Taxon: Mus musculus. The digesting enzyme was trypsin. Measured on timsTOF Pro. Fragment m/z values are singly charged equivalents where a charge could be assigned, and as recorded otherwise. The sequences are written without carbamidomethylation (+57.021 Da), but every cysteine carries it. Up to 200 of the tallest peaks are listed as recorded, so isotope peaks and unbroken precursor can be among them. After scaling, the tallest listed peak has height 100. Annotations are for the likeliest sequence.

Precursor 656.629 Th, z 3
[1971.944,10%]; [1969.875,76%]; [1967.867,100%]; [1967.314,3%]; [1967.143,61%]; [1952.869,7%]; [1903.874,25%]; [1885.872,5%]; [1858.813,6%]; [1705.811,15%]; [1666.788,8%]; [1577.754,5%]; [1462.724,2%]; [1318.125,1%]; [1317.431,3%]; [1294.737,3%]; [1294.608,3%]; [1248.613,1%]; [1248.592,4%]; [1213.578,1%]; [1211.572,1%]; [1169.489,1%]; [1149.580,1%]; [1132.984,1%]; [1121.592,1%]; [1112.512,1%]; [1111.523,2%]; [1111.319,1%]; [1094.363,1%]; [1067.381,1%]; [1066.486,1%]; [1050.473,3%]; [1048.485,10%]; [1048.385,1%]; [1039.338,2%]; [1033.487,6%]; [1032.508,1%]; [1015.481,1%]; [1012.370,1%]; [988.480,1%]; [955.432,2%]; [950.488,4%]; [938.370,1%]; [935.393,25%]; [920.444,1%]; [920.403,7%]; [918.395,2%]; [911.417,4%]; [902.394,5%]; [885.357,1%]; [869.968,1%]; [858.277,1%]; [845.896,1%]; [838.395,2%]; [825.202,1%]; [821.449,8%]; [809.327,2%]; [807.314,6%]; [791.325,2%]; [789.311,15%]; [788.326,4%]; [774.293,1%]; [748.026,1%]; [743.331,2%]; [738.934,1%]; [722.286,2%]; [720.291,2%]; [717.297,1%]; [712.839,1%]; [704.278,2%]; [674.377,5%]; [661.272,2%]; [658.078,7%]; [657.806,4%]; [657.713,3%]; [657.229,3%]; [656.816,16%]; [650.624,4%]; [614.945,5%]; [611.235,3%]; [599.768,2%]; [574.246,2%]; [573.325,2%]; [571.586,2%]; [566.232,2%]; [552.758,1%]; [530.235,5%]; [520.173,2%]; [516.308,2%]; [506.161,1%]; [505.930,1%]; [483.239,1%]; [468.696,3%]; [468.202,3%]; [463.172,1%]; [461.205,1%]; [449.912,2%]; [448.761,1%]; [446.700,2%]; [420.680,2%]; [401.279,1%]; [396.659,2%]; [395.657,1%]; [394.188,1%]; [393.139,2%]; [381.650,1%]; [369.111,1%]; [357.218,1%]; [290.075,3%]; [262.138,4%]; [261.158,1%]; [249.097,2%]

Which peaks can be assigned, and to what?
1967.867 → prec+
935.393 → y7+
1705.811 → y13+
789.311 → b6-H2O+
1048.485 → y8+
920.403 → b7+
1033.487 → b8+
807.314 → b6+
530.235 → y4+
902.394 → b7-H2O+
1577.754 → y12+
1248.592 → y10+
788.326 → y6+
262.138 → y2+
650.624 → prec-H2O+++
468.202 → y7++
1462.724 → y11+
720.291 → b5+
506.161 → b4+
395.657 → b6-NH3++
1015.481 → b8-H2O+

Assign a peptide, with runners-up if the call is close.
{"M[+15.9949]DQDK[+86.0368]SIIFEEHMDK": 0.90}

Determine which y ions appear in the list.
y2, y4, y6, y7, y8, y10, y11, y12 and y13.

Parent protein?
3-hydroxyisobutyryl-CoA hydrolase, mitochondrial (Hibch, Q8QZS1), residues 252 to 266.

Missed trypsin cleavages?
Missed cleavages: none.

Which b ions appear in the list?
b4, b5, b6, b7 and b8.